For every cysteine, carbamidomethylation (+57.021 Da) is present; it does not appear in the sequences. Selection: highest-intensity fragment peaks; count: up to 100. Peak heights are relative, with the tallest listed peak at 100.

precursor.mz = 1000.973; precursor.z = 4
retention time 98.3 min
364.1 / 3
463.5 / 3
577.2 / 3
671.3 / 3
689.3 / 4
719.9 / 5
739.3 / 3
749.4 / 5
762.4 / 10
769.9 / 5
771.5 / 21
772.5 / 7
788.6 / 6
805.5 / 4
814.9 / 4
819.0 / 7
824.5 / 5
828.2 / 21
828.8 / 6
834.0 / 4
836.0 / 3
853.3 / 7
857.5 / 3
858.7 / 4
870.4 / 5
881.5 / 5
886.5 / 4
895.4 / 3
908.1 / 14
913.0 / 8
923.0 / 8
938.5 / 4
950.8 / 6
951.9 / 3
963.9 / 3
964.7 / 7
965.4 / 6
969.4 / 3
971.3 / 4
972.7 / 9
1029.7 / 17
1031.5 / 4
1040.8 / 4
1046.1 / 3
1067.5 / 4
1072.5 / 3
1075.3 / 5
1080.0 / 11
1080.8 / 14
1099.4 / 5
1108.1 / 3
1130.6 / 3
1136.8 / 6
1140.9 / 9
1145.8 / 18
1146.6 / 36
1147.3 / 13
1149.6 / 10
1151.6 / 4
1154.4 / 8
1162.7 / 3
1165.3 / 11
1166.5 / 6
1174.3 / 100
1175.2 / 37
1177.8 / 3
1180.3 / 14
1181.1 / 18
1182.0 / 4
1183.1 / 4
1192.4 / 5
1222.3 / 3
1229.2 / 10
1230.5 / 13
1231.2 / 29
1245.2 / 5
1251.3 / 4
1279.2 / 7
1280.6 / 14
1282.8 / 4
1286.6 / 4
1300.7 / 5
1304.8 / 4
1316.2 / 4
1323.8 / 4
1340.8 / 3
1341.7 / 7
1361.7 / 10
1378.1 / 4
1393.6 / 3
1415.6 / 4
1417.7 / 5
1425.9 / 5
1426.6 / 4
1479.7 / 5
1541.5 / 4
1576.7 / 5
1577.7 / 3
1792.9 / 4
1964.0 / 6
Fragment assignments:
ion	m/z
y10	1340.8
y12	1576.7
y17²⁺	1029.7
y18²⁺	1080.0
y19²⁺	1145.8
y20²⁺	1174.3
y21²⁺	1230.5
y23²⁺	1361.7
y23³⁺	908.1
y24²⁺	1425.9
y30³⁺	1146.6
y31³⁺	1180.3
b3	364.1
b8	805.5
b9	965.4
b11	1151.6
b14²⁺	771.5
b15²⁺	828.2
b18²⁺	972.7
y20-H2O²⁺	1165.3
b14-H2O²⁺	762.4
y30-H2O³⁺ or y30-NH3³⁺	1140.9
y12 isotope	1577.7
Peptide call: HLIVTPSGCGEQN(+0.98)M(+15.99)IGMTPTVIAVHYLDETEQWEK (confidence 0.60); HLIVTPSGCGEQ(+0.98)NM(+15.99)IGMTPTVIAVHYLDETEQWEK (confidence 0.20); HLIVTPSGCGEQNM(+15.99)IGMTPTVIAVHYLDETEQ(+0.98)WEK (confidence 0.10)
Protein's organism: Homo sapiens
Measured neutral mass: 3999.863 Da

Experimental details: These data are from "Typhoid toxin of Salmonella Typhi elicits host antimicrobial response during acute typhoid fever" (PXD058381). Derived from Homo sapiens. Experimental condition: material: blood plasma, immunodepleted of 14 abundant proteins. Enzymatic digestion was performed using trypsin. Instrument: LTQ Orbitrap Elite, CID. Fragment masses are of low resolution, good to about 0.5 m/z.